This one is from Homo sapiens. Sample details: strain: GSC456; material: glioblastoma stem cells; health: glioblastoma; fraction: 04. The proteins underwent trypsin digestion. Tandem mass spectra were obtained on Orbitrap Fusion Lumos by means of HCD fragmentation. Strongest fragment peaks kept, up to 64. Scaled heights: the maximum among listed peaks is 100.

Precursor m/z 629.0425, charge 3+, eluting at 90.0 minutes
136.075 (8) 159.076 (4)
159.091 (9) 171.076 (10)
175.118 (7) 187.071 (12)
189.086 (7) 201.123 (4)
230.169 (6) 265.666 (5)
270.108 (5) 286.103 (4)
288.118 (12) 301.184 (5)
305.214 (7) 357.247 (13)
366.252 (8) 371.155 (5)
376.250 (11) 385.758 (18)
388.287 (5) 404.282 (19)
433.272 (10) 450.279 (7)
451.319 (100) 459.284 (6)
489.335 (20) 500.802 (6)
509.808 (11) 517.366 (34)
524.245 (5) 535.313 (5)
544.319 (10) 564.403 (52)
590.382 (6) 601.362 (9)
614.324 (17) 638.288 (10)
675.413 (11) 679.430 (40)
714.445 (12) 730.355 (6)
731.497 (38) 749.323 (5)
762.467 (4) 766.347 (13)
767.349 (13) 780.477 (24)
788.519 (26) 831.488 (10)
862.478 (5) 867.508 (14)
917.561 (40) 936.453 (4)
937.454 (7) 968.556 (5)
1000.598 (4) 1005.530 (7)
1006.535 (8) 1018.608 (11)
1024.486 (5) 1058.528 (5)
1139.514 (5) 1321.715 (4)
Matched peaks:
int(TG)	159.076
int(TS-H2O)	171.076
int(GE)	187.071
int(TS)	189.086
int(TGE-H2O)	270.108
int(TGE)	288.118
intact tag	305.214
b1	404.282
y1	451.319
b2	517.366
y2	564.403
y3	679.430
b4	731.497
y4-H2O	762.467
y4	780.477
b5	788.519
y5	867.508
b6	917.561
y6	968.556
b7-H2O	1000.598
b7	1018.608
b10	1321.715
Proposed sequence: (+304.21)-VLLTGETSTDLK(+304.21)
Reliability: near certain
PTMs: a TMTpro tag on the N-terminus and a TMTpro tag on K12 | Chemical formula: C71[13C]14H147N15[15N]4O27 | Theoretical neutral mass: 1884.1065 Da | Intensity explained: 58% | Backbone bonds with an ion: 10 of 11 | Organism: Homo sapiens | Measured neutral mass: 1884.106 Da